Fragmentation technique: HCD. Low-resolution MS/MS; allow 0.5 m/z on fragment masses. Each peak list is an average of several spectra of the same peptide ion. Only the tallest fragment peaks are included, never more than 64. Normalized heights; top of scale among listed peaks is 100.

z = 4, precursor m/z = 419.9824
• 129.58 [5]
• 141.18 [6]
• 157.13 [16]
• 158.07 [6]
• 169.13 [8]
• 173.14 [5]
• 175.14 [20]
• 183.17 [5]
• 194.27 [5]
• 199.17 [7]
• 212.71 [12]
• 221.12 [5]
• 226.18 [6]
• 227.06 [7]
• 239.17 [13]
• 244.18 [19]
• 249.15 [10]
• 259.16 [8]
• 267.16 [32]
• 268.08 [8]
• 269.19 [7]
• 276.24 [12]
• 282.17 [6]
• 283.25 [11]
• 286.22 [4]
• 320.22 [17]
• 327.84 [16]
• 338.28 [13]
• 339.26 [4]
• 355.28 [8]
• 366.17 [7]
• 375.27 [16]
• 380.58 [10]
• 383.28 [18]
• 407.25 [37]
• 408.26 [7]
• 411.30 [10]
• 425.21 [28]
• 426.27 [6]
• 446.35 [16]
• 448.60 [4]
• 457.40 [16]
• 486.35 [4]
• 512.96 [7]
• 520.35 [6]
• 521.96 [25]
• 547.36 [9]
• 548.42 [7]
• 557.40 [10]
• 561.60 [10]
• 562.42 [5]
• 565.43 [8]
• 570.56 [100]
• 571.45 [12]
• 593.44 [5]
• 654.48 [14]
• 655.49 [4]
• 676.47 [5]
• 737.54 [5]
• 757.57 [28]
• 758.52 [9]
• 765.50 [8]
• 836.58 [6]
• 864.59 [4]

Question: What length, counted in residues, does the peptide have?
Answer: Length: 15 residues.

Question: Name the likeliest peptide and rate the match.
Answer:
  HEASIPERPLTAVTR (prob. 99%)

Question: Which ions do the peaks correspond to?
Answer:
| m/z | ion |
|---|---|
| 157.13 | y1-H2O |
| 175.14 | y1 |
| 239.17 | a2 |
| 249.15 | b2-H2O |
| 259.16 | y2-NH3 |
| 267.16 | b2 |
| 276.24 | y2 |
| 320.22 | b3-H2O |
| 338.28 | b3 |
| 375.27 | y3 |
| 407.25 | b4-H2O |
| 408.26 | b4-H2O+i |
| 411.30 | b11³⁺ |
| 425.21 | b4 |
| 426.27 | b4+i |
| 446.35 | y4 |
| 457.40 | y8²⁺ |
| 520.35 | b5-H2O |
| 521.96 | y9²⁺ |
| 547.36 | y5 |
| 570.56 | y10²⁺ |
| 757.57 | y7 |
| 758.52 | y7+i |

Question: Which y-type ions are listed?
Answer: y1, y2, y3, y4, y5, y7, y8, y9 and y10.

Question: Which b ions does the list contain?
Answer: b2, b3, b4 and b11.

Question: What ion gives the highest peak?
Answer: m/z 570.56 is identified as y10²⁺, representing the last 10 residues (PERPLTAVTR), charge 2+.